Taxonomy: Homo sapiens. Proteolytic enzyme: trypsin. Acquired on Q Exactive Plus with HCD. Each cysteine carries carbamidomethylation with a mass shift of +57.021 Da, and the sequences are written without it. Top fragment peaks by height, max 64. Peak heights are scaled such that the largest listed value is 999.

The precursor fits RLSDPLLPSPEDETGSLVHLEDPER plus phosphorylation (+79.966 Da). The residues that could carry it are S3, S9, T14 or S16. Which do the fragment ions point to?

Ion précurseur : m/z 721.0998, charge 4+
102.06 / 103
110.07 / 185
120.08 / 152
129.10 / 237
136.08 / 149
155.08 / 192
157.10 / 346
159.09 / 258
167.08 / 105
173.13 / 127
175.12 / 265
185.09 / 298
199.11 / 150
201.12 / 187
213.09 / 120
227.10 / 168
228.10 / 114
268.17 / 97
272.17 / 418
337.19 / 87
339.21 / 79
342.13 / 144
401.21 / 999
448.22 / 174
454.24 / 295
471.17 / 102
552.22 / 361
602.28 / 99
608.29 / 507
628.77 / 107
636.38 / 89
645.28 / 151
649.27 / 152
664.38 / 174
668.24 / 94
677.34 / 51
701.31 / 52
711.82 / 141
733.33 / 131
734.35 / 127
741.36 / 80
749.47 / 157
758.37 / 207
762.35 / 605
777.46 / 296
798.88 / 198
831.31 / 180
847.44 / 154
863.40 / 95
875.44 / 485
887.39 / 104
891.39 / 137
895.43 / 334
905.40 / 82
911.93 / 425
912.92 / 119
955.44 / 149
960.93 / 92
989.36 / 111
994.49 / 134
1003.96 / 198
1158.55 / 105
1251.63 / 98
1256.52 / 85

Site = S3; peptide = RLS(ph)DPLLPSPEDETGSLVHLEDPER. With the modification on S3 there is a fit to b4 at 552.22, b6 at 762.35 and b7 at 875.44; with it on S9 there is not. On the basis of y16^3 at 608.29, b6 at 762.35 and b7 at 875.44, the site that fits is S3, not T14. The site that agrees with y16^3 at 608.29, b6 at 762.35 and b7 at 875.44 is S3 and not S16.

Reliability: 0.99
Peak labels: 401.21 -> y3, 762.35 -> b6, 608.29 -> y16^3, 875.44 -> b7, 911.93 -> y16^2, 552.22 -> b4, 157.10 -> PS-CO internal, 895.43 -> y7, 185.09 -> PS internal, 777.46 -> b7-H3PO4, 454.24 -> b4-H3PO4, 175.12 -> y1, 758.37 -> y6, 1003.96 -> y18^2, 798.88 -> y14^2, 201.12 -> SL internal, 110.07 -> imm H, 448.22 -> y7^2, 664.38 -> b6-H3PO4, 227.10 -> PE internal, 847.44 -> a7, 649.27 -> b5, 645.28 -> y5, 199.11 -> PE-CO internal, 955.44 -> y17^2, 342.13 -> PED internal, 994.49 -> y8, 173.13 -> SL-CO internal, 213.09 -> DP internal, 167.08 -> PS-H2O internal, 102.06 -> imm E, 471.17 -> PEDE internal, 1251.63 -> y11, 863.40 -> y15^2, 741.36 -> y13^2, 339.21 -> b3-H3PO4